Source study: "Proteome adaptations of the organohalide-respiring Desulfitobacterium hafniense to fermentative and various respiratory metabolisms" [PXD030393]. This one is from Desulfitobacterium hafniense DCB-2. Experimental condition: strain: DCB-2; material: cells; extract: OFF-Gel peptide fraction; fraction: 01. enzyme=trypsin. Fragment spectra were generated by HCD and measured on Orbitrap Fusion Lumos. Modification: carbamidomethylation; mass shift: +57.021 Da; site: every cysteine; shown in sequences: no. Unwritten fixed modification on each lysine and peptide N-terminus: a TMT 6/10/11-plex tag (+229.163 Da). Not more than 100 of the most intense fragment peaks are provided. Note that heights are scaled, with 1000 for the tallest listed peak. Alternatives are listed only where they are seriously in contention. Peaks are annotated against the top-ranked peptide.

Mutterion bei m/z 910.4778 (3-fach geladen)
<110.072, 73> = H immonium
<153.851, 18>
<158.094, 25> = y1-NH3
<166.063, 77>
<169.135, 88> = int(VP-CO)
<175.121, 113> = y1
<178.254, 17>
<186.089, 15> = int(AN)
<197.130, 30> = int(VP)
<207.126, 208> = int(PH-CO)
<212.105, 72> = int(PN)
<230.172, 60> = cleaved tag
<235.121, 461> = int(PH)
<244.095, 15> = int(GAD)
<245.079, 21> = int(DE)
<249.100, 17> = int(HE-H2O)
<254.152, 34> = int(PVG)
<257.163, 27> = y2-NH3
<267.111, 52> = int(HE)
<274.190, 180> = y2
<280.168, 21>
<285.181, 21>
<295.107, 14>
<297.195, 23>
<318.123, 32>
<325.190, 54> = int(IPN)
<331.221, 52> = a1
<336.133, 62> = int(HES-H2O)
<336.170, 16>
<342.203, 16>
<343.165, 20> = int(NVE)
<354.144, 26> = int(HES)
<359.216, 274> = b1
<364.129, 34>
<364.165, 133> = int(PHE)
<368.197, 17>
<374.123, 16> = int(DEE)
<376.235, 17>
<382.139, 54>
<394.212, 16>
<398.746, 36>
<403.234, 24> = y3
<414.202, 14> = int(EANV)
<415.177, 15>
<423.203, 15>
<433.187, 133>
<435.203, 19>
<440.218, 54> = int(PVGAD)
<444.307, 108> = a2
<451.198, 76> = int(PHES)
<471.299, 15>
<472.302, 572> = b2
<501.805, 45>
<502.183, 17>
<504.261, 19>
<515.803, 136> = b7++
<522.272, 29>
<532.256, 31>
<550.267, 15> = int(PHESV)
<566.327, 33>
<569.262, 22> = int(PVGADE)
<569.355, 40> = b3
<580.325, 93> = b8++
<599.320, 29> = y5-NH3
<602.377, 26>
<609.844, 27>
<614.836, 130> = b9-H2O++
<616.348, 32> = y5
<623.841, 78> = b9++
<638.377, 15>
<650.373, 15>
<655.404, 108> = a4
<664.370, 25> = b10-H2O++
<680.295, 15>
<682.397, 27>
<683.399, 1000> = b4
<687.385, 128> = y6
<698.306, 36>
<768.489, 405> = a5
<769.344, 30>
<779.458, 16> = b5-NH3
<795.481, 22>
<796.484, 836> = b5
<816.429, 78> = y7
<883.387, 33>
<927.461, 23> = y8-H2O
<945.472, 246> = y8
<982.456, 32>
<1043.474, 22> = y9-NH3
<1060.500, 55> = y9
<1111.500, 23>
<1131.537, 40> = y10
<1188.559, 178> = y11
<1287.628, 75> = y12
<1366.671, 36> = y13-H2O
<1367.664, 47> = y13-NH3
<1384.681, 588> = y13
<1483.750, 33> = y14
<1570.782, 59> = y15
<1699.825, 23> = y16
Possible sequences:
1. EIPNIPHESVPVGADEEANVEVR [confident]
PTMs: only the fixed ones
Monoisotopic mass: 2728.3871 Da
Explained intensity: 87%
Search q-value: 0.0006
Protein match: Serine--tRNA ligase (serS, B8FXX3)
Protein positions: 102-124
Precursor neutral mass: 2728.412 Da
Residues whose order the peaks leave open: P6-H7, N19-V20